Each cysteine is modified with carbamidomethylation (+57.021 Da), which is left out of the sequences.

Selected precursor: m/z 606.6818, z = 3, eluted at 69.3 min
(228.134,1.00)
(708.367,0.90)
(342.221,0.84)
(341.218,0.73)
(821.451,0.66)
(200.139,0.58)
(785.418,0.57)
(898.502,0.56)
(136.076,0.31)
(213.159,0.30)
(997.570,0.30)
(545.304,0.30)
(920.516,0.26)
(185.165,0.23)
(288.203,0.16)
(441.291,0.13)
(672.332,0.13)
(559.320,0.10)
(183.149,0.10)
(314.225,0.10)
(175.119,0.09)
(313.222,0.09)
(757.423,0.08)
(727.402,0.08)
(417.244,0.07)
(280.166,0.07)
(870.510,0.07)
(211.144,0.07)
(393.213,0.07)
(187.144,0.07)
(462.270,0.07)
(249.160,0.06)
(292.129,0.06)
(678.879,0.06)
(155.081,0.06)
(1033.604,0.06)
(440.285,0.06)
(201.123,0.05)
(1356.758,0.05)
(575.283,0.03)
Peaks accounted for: 175.119 = y1, 288.203 = y2, 417.244 = y3, 545.304 = y4, 708.367 = y5, 821.451 = y6, 920.516 = y7, 1033.604 = y8, 1356.758 = y11, 678.879 = y11++, 727.402 = y12++, 211.144 = b2, 462.270 = b5, 559.320 = b6, 785.418 = b8, 898.502 = b9, 997.570 = b10, 183.149 = a2, 757.423 = a8, 870.510 = a9, 155.081 = internal PG, 185.165 = internal IV-CO, 213.159 = internal IV, 292.129 = internal YQ, 575.283 = internal PGPPPE, 136.076 = imm(Y)
Rank 1: LPPGPPPEIVIYQELR (98%)
Chemical formula: C86H136N20O23
Protein: Prostaglandin reductase 1 (PTGR1, Q14914)
Protein positions: 251-266
Residues the ladder does not order: L1-P2, P3-G4, P7-E8

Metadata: The biological source of the sample is Homo sapiens. Sample conditions: strain: HCA2-hTert; material: primary fibroblasts; genotype: ATG7 knockout; treatment: heavy SILAC labeling (13C6 Arg, 13C6 Lys); time: 6 days of labeling; medium: SILAC MEM with 15% dialyzed FBS; setting: confluent quiescent culture. These are HCD spectra.